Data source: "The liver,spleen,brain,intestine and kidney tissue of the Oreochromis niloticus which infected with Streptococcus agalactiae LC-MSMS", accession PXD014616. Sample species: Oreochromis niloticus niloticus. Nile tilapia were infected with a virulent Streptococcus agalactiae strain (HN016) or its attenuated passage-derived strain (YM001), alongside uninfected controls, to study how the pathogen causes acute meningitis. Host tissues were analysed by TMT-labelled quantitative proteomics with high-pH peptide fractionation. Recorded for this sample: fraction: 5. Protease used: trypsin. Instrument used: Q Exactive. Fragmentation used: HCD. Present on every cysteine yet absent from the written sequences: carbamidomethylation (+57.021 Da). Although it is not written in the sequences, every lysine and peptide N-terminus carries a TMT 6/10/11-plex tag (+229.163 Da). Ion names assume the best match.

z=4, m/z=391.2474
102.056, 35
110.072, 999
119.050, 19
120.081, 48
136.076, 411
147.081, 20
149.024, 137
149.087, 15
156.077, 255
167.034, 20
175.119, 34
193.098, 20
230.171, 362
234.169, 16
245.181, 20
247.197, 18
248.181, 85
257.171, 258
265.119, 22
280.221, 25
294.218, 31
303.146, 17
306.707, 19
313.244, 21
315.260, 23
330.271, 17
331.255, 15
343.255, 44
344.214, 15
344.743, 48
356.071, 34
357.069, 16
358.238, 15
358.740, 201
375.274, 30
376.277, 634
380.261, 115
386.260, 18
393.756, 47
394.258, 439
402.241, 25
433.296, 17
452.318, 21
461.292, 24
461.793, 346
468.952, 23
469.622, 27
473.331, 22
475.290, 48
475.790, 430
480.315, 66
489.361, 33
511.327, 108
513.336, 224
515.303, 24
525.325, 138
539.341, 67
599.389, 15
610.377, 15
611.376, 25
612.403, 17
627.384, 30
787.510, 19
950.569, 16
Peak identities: 376.28 (y1 +K), 513.34 (y2 +H), 257.17 (y2²⁺), 612.40 (y3 +V), 306.71 (y3²⁺), 294.22 (b1²⁺ +K), 358.74 (b2²⁺ +E), 787.51 (b3 +A), 394.26 (b3²⁺), 950.57 (b4 +Y), 475.79 (b4²⁺), 525.33 (b5²⁺ +V), 102.06 (imm(E)), 110.07 (imm(H)), 136.08 (imm(Y)), 230.17 (cleaved tag)
Assignment: KEAYVHK
Chance of being right: 99%
Molecular formula: C64[13C]12H123N14[15N]3O17 | Theoretical neutral mass: 1560.9596 Da | Error: +0.5 ppm | Bond coverage: 6 of 6 | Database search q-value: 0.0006 | Protein match: Protein mago nashi homolog (MAGOHB, I3KSV1) | Position in protein: 49-55 | Organism: Oreochromis niloticus | Residues whose order the peaks leave open: none